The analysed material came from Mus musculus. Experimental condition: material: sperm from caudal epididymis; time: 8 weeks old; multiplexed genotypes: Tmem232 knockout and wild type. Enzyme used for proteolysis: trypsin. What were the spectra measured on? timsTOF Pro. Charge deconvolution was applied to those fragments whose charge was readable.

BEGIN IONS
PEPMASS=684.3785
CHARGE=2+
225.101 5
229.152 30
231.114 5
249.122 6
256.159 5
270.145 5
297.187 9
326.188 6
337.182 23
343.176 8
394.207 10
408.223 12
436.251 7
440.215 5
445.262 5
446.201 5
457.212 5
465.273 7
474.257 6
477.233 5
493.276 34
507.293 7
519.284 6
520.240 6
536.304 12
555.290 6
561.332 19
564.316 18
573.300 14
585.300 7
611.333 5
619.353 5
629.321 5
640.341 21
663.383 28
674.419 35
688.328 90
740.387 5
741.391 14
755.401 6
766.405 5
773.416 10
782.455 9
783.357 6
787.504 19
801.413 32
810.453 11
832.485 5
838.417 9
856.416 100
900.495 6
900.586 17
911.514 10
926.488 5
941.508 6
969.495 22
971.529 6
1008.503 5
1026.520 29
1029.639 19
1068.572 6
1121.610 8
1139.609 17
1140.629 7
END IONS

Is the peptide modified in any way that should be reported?
None to report.

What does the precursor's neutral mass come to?
1366.742 Da, found by subtracting 1.00728 from the m/z and multiplying the difference by 2.

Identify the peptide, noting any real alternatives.
1. VAPAPAGVFTDIPI	99%

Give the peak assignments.
229.15 is y2, 436.25 is b5, 507.29 is b6, 564.32 is b7, 663.38 is b8, 810.45 is b9, 911.51 is b10, 1026.52 is b11, 1139.61 is b12, 1008.50 is b11-H2O, 1121.61 is b12-H2O, 782.46 is a9

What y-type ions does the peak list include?
y2.

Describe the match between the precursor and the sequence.
theoretical_mz=684.3821; error=-5.3 ppm.